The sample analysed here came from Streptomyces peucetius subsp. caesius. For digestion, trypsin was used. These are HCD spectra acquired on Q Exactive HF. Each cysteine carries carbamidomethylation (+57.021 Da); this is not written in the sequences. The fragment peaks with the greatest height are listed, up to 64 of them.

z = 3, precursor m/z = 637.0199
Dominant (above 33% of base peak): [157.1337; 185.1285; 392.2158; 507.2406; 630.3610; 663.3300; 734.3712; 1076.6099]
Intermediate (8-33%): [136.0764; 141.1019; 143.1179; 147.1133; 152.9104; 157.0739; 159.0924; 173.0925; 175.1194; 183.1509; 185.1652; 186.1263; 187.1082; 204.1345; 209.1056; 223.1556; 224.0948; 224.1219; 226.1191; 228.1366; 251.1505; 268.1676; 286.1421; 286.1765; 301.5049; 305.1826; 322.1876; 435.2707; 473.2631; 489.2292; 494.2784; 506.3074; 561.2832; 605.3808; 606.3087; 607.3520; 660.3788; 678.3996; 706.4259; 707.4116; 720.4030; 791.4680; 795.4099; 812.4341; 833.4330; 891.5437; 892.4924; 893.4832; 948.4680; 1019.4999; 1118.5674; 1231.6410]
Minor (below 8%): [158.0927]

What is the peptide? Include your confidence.
1) LATALAHLVADVAGVDSTGK, 99%

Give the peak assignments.
147.1133 -> y1 | 204.1345 -> y2 | 305.1826 -> y3 | 392.2158 -> y4 | 507.2406 -> y5 | 606.3087 -> y6 | 663.3300 -> y7 | 734.3712 -> y8 | 833.4330 -> y9 | 948.4680 -> y10 | 1019.4999 -> y11 | 1118.5674 -> y12 | 1231.6410 -> y13 | 812.4341 -> y17^2 | 185.1285 -> b2 | 286.1765 -> b3 | 678.3996 -> b7 | 791.4680 -> b8 | 1076.6099 -> b11 | 187.1082 -> y2-17 | 489.2292 -> y5-18 | 268.1676 -> b3-18 | 660.3788 -> b7-18 | 157.1337 -> a2 | 173.0925 -> internal AT | 223.1556 -> internal HL-28 | 228.1366 -> internal VAG | 251.1505 -> internal HL | 286.1421 -> internal VAD | 322.1876 -> internal LAH | 435.2707 -> internal LAHL

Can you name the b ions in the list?
b2, b3, b7, b8 and b11.